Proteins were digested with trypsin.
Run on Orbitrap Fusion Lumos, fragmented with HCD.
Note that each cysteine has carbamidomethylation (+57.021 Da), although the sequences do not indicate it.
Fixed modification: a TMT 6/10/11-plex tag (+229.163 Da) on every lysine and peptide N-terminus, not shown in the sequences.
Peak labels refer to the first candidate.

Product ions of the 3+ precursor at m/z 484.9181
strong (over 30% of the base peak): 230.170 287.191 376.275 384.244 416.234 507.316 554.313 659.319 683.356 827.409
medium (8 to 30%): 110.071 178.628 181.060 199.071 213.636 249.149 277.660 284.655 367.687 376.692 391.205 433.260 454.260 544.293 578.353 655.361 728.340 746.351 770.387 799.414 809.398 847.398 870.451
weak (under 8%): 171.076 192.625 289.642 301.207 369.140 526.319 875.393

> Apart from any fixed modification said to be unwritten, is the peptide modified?
No modification to report.

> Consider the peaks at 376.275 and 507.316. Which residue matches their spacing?
The gap is 131.041, which matches methionine (M), residue mass 131.040.

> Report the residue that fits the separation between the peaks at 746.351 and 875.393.
The gap comes to 129.042. The residue that fits is glutamate (E), residue mass 129.043.

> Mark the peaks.
376.28 y1, 507.32 y2, 578.35 y3, 301.21 b1, 416.23 b2, 544.29 b3, 659.32 b4, 746.35 b5, 875.39 b6, 728.34 b5-H2O, 847.40 a6, 230.17 tag ion

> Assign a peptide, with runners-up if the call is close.
  ADQDSEAMK | secure, 99%

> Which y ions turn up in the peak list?
y1, y2 and y3.

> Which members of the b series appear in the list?
b1, b2, b3, b4, b5 and b6.

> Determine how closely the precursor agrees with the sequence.
The m/z should be 484.9183 in theory, so the error is -0.5 ppm.